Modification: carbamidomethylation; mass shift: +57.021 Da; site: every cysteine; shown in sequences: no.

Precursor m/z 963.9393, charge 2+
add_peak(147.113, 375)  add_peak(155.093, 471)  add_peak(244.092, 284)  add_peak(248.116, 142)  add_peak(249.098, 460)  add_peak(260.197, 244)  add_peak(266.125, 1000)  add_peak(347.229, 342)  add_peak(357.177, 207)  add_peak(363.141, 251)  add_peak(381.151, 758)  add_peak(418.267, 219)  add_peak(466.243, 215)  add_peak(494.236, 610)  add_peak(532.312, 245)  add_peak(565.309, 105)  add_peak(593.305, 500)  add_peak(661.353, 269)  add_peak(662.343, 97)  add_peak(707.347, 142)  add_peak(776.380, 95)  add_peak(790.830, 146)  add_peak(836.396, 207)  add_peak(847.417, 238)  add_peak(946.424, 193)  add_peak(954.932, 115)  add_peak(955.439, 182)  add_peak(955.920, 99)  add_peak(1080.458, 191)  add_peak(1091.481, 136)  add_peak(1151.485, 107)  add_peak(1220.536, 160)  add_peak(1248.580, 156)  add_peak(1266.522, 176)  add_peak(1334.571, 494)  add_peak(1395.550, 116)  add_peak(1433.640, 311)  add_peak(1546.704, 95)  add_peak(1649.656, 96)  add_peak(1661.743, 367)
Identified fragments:
147.113 → y1
260.197 → y2
347.229 → y3
418.267 → y4
532.312 → y5
661.353 → y6
776.380 → y7
847.417 → y8
1091.481 → y10
1220.536 → y11
1334.571 → y12
1433.640 → y13
1661.743 → y15
266.125 → b2
381.151 → b3
494.236 → b4
593.305 → b5
707.347 → b6
836.396 → b7
1080.458 → b9
1266.522 → b11
790.830 → b14++
248.116 → b2-H2O
249.098 → b2-NH3
363.141 → b3-H2O
1649.656 → b15-H2O
466.243 → a4
565.309 → a5
954.932 → prec-H2O++
244.092 → int. QD
357.177 → int. QDI
955.439 → prec-H2O++ 13C
What it could be:
  HQDIVNEEDADENASIK 99%
Calculated mass: 1925.8603 Da; Intensity explained: 87%; Backbone bonds with an ion: 14 of 16; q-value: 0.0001; Protein's organism: Caenorhabditis elegans; Order not fixed by the main ion series: H1-Q2, E8-D9

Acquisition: The study covers Caenorhabditis elegans and Homo sapiens. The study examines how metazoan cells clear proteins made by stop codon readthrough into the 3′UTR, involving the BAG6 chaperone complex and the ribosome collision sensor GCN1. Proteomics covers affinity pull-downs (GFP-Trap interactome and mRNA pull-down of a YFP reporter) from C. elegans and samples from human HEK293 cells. Protease used: trypsin. Spectra from Q Exactive HF, fragmentation method HCD.